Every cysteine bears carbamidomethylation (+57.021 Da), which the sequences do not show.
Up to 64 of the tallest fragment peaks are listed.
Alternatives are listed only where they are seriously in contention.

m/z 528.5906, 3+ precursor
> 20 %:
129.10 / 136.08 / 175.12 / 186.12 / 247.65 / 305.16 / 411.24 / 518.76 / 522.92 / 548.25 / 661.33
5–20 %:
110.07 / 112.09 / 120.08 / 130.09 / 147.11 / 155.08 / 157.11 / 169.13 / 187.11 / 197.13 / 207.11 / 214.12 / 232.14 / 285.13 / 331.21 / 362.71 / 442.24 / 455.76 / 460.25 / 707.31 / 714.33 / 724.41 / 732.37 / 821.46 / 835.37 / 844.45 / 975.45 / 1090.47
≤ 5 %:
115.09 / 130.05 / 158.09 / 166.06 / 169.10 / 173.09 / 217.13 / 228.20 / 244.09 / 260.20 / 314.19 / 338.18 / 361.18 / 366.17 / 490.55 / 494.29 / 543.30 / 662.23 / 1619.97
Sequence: RFEDLAQDDYRR
Conf.: 0.99
Mods: none | Chemical formula: C67H102N22O23 | Precursor error: +0.7 ppm | Backbone bonds with an ion: 7 of 11 | Protein: Oxidoreductase, aldo/keto reductase family (MXAN_0303, Q1DFJ0) | Location: 217-228 | Protein's organism: Myxococcus xanthus | Observed mass: 1582.750 Da | Residues the ladder does not order: F2-D4, Q7-D8, Y10-R11
What each peak is:
175.12 → y1
494.29 → y3
247.65 → y3²⁺
305.16 → y4²⁺
518.76 → y8²⁺
714.33 → y11²⁺
548.25 → b4
661.33 → b5
732.37 → b6
975.45 → b8
1090.47 → b9
157.11 → y1-H2O
158.09 → y1-NH3
314.19 → y2-NH3
707.31 → y5-NH3
835.37 → y6-NH3
522.92 → precursor-NH3³⁺
244.09 → internal-QD
112.09 → imm(R-NH3)
120.08 → imm(F)
136.08 → imm(Y)

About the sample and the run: The sample was obtained from Myxococcus xanthus DK 1622. Sample details: strain: DK1622 derivative. The proteins were cleaved with trypsin. The experiment used Q Exactive as its mass spectrometer.